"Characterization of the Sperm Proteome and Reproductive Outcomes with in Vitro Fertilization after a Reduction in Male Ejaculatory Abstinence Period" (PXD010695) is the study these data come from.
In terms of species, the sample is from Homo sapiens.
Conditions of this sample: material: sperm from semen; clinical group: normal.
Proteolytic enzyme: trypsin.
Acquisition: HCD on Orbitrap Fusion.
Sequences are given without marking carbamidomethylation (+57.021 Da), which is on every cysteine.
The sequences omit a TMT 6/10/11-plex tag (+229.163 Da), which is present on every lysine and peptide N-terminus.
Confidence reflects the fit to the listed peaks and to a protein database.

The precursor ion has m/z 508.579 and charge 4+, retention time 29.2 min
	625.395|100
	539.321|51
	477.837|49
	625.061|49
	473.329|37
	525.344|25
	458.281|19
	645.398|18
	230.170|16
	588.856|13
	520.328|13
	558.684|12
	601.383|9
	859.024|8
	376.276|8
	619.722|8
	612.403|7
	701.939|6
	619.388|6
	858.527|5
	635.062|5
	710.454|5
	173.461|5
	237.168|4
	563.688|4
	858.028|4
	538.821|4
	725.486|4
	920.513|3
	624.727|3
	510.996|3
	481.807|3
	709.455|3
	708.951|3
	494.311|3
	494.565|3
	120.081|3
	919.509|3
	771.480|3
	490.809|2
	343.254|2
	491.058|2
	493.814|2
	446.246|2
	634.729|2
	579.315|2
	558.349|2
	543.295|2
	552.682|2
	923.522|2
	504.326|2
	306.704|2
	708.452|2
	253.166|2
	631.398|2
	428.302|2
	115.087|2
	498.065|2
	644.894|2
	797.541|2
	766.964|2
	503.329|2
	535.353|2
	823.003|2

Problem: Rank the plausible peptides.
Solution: LDFKDVLLRPK, near certain

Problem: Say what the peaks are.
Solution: 120.08 F immonium | 230.17 cleaved tag | 237.17 y(2)(2+) | 306.70 y(3)-17(2+) | 343.25 b(1) | 376.28 y(1) | 428.30 y(5)(2+) | 458.28 b(2) | 473.33 y(2) | 477.84 y(6)(2+) | 481.81 b(4)(2+) | 504.33 precursor-17(4+) | 520.33 b(9)(3+) | 525.34 y(9)(3+) | 535.35 y(7)(2+) | 539.32 b(5)(2+) | 552.68 b(10)(3+) | 563.69 y(10)(3+) | 588.86 b(6)(2+) | 612.40 y(3)-17 | 645.40 b(7)(2+) | 701.94 b(8)(2+) | 725.49 y(4)-17 | 771.48 b(9)-17(2+)

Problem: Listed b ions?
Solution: b1, b2, b4, b5, b6, b7, b8, b9 and b10.

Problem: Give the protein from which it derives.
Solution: GMP reductase 1 (GMPR, P36959), residues 10 to 20; it is shared, with other genes numbering 1.

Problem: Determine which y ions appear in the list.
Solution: y1, y2, y5, y6, y7, y9 and y10.